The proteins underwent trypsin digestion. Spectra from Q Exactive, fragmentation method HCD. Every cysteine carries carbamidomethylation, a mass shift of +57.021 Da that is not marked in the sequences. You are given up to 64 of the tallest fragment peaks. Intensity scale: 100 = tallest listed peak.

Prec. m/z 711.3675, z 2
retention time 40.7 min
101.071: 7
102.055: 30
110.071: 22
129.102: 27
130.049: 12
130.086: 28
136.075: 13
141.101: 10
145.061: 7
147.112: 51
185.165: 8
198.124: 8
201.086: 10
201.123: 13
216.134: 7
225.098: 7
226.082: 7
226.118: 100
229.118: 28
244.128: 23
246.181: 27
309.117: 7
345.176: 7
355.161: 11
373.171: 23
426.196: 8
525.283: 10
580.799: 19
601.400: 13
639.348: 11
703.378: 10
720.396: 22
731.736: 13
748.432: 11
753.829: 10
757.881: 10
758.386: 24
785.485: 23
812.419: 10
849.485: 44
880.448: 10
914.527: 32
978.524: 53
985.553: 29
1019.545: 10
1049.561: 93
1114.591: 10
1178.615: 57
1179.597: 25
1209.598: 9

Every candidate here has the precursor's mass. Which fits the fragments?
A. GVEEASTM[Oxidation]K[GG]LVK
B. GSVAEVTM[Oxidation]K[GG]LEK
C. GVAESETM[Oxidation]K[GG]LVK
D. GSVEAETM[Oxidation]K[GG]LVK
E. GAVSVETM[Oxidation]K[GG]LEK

Candidate D, GSVEAETM[Oxidation]K[GG]LVK. Matching b and y ions: 5 for A, 6 for B, 6 for C, 13 for D and 1 for E.

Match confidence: 0.99
Annotation: 147.11 is y1, 246.18 is y2, 601.40 is y4, 748.43 is y5, 849.49 is y6, 978.52 is y7, 1049.56 is y8, 525.28 is y8++, 1178.62 is y9, 639.35 is y10++, 145.06 is b2, 244.13 is b3, 373.17 is b4, 129.10 is y1-H2O, 130.09 is y1-NH3, 785.49 is y6-CH4SO, 914.53 is y7-CH4SO, 580.80 is y9-H2O++, 226.12 is b3-H2O, 355.16 is b4-H2O, 426.20 is b5-H2O, 216.13 is a3, 345.18 is a4, 201.09 is int(EA), 201.12 is int(VE-CO), 229.12 is int(VE), 102.06 is imm E